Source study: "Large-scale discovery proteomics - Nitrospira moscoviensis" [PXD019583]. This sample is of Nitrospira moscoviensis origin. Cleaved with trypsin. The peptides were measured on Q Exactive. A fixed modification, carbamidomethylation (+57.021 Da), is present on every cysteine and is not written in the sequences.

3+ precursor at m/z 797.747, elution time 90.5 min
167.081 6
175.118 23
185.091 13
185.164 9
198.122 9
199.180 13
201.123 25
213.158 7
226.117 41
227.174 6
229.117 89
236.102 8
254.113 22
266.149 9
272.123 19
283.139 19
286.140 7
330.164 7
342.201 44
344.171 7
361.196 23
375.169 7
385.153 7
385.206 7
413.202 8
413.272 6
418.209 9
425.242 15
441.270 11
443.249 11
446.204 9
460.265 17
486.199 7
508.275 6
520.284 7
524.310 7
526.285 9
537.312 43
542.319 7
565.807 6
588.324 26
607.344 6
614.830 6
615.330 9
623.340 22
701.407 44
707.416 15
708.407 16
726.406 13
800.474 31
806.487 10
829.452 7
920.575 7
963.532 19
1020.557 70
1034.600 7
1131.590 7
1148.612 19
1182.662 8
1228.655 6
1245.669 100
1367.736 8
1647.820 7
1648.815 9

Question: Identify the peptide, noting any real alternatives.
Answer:
1. VEIVTTTPSSMPQGYVIQVWR, confident, 99%

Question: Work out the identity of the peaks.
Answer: 1245.67: y10; 229.12: b2; 1020.56: y8; 342.20: b3; 701.41: y5; 226.12: internal-PQ; 800.47: y6; 588.32: y4; 201.12: a2; 361.20: y2; 175.12: y1; 623.34: y10^2; 254.11: internal-PSS-H2O; 283.14: internal-PQG; 963.53: y7; 272.12: internal-PSS; 1148.61: y9; 460.27: y3; 185.09: internal-PS; 726.41: b7-H2O; 441.27: b4; 443.25: internal-EIVT; 198.12: internal-PQ-CO; 1648.82: y14 iso1; 446.20: internal-PQGY; 185.16: internal-IV-CO; 213.16: internal-IV; 524.31: b5-H2O; 1131.59: y9-NH3; 286.14: internal-TPS; 1647.82: y14; 344.17: y2-NH3; 542.32: b5; 167.08: internal-PS-H2O; 413.27: a4; 614.83: y10-NH3^2
Likely interfering peptide: LLGQFDLVGIPPAPR/2 at m/z 796.96, with 227.17: b2; 537.31: y5; 707.42: y7; 806.49: y8; 1034.60: y10